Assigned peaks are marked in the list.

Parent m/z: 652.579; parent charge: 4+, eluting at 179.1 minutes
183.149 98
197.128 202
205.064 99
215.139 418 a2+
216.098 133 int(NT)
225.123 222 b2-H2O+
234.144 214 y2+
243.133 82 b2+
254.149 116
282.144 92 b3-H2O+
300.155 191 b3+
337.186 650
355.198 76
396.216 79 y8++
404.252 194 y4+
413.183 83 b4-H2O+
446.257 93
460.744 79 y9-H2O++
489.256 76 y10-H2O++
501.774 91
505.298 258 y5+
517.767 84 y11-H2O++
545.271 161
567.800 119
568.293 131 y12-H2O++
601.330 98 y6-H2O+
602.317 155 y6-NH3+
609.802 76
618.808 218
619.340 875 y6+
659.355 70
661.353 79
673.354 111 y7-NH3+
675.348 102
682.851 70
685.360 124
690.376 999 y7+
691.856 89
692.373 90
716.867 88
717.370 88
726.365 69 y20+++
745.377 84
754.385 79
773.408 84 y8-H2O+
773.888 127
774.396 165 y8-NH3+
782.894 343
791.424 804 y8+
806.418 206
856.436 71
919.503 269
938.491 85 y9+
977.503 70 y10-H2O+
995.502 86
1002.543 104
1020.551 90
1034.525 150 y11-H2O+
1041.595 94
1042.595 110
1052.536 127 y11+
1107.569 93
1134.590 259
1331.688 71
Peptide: ELGMPIIMH[+57.0215]DFITGGFTANTGLSK
Assignment confidence: 45%
Not ruled out: ELGMPIIM[+57.0215]HDFITGGFTANTGLSK 15%; ELGMPIIMHD[+57.0215]FITGGFTANTGLSK 10%

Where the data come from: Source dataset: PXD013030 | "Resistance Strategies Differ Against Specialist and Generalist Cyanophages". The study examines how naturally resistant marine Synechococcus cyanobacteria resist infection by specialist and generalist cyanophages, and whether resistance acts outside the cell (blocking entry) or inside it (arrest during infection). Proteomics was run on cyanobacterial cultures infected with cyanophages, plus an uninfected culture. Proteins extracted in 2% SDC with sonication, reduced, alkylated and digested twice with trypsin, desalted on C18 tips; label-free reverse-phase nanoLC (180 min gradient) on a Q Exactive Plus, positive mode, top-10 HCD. Experimental condition: organism: Synechococcus; treatment: cyanophage infection. The proteins underwent trypsin digestion. Fragmentation mode: HCD.